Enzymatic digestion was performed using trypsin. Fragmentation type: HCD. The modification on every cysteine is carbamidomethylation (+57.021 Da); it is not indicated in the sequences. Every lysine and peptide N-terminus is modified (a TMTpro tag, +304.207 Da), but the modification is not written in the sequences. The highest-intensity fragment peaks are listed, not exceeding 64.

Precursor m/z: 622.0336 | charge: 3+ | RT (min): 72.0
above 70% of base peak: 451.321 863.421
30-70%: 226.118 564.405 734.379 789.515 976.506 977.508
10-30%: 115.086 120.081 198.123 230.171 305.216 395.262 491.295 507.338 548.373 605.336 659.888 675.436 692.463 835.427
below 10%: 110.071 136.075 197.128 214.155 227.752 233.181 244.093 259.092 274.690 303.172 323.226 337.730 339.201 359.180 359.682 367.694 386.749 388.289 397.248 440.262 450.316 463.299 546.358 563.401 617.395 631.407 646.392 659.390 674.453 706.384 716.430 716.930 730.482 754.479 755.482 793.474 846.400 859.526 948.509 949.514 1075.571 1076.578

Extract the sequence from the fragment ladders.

The precursor m/z of 622.0336 at charge 3+ translates to a neutral mass of 1863.079 Da.

The y series goes from the C-terminus, and its starting value is water plus a proton (19.018):
y1 451.321: +432.303 = K(+304.21)
y2 564.405: +113.084 = L/I
y3 692.463: +128.058 = Q
y4 789.515: +97.052 = P
Gap from the last y ion to MH+: 1074.57 = residues left unassigned

b fragments, read from the N-terminus, starting with one proton (1.007):
b1 491.295: +490.288 = W with the terminal +304.21
b2 605.336: +114.041 = N
b3 734.379: +129.043 = E
b4 863.421: +129.042 = E
b5 976.506: +113.085 = L/I
b6 1075.571: +99.065 = V

WNEEIVPQIK matches; calculated mass 1863.075 Da. The masses do not tell L from I, so that choice is not read from the ladders.

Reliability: 99%
Peak annotations: 197.128 -> int. VP | 198.123 -> int. PQ-CO | 226.118 -> int. PQ | 244.093 -> int. NE | 259.092 -> int. EE | 305.216 -> whole tag | 339.201 -> int. PQI | 386.749 -> y4-NH3++ | 395.262 -> y4++ | 451.321 -> y1 | 463.299 -> a1 | 491.295 -> b1 | 564.405 -> y2 | 605.336 -> b2 | 674.453 -> y3-H2O | 675.436 -> y3-NH3 | 692.463 -> y3 | 706.384 -> a3 | 734.379 -> b3 | 789.515 -> y4 | 835.427 -> a4 | 846.400 -> b4-NH3 | 863.421 -> b4 | 948.509 -> a5 | 976.506 -> b5 | 977.508 -> b5 isotope | 1075.571 -> b6